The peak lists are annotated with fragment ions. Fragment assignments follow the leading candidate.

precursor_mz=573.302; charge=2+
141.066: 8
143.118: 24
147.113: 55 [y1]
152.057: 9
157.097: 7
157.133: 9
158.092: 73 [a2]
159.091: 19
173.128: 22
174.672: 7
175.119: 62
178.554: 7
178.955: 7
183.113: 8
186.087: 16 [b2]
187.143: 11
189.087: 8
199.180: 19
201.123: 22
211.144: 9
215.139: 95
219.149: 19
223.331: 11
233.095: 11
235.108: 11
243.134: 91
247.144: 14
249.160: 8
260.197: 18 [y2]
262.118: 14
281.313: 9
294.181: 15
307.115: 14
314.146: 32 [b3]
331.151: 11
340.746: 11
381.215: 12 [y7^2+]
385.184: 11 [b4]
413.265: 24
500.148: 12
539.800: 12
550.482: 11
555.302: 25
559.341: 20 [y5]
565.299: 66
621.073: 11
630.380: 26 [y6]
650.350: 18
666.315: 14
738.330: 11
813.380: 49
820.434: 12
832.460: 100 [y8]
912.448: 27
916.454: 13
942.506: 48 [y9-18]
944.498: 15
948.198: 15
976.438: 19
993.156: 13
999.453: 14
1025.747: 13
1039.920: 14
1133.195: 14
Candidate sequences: {"NAQAMADALLK": 0.99}
Mods: none
Elemental formula: C48H84N14O16S
Cleavages seen: 7 of 10
Precursor neutral mass: 1144.589 Da
Residues the ladder does not order: N1-A2, D7-L9

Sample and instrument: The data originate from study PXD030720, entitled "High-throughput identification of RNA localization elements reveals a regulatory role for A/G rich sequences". Derived from Mus musculus. The sample: material: RNA pull-down eluate from differentiated neuronal cell lysate; extract: desthiobiotinylated RNA affinity purification. Digest: trypsin. Which instrument? Q Exactive HF. Peaks come from MaxQuant's processed lists, in which most multiply charged fragments are given as 1+.